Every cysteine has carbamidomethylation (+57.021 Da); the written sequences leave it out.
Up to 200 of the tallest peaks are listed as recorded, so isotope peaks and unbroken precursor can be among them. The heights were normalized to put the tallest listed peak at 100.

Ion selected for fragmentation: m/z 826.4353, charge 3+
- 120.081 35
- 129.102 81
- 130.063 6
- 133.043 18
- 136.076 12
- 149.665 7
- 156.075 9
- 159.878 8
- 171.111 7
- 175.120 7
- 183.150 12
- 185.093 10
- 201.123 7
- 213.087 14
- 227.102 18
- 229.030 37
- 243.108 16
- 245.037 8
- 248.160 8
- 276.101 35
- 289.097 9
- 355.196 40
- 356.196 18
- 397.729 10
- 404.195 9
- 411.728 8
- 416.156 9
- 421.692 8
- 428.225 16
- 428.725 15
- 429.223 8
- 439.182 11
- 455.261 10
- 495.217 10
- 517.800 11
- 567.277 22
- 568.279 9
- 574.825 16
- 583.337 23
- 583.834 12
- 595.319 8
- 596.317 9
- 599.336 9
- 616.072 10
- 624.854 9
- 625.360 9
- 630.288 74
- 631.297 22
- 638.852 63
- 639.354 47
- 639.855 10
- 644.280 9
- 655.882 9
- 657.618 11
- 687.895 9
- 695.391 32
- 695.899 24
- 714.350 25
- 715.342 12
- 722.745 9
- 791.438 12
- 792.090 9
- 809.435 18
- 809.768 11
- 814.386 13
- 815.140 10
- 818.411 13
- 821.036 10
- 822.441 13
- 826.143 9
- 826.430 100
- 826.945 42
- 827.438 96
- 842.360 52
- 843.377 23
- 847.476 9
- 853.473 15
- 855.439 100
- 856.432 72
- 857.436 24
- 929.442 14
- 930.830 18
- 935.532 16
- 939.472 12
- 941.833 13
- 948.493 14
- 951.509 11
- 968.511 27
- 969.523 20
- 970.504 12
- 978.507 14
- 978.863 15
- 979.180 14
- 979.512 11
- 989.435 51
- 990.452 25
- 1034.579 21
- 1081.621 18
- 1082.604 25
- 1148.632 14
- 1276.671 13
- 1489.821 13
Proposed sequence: KIDTHNIIVNQLVFPDPEKPC, confident, 99%
Mods: only the fixed ones; Molecular formula: C111H177N29O33S; Calculated monoisotopic mass: 2476.2784 Da; Explained intensity: 38%; Bonds covered: 12 of 20; Source protein: ATPase GET3 (GET3, O43681); Location: 269-289; Species: Homo sapiens; Precursor neutral mass: 2476.284 Da
Fragment assignments:
F immonium: 120.081
C(cam) immonium: 133.043
y2: 276.101
PEK internal: 355.196
PEK internal iso1: 356.196
y3: 404.195
b7 2+: 411.728
y7 2+: 421.692
PDPE internal: 439.182
IVNQ internal: 455.261
y8 2+: 495.217
b9 2+: 517.800
PDPEK internal: 567.277
PDPEK internal iso1: 568.279
b10 2+: 574.825
b5: 595.319
y5: 630.288
b11 2+: 638.852
b11 2+ iso1: 639.354
b11 2+ iso2: 639.855
b12 2+: 695.391
b12 2+ iso1: 695.899
b7: 822.441
precursor 3+: 826.430
y7: 842.360
b8: 935.532
y8: 989.435
b9: 1034.579
b10: 1148.632

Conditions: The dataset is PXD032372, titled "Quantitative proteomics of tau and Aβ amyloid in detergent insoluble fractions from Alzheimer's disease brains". Origin (species): Homo sapiens. Sample details: material: frontal cortex; clinical group: Alzheimer's disease. Protease used: Lys-N. Recorded with HCD fragmentation (instrument: Orbitrap Eclipse).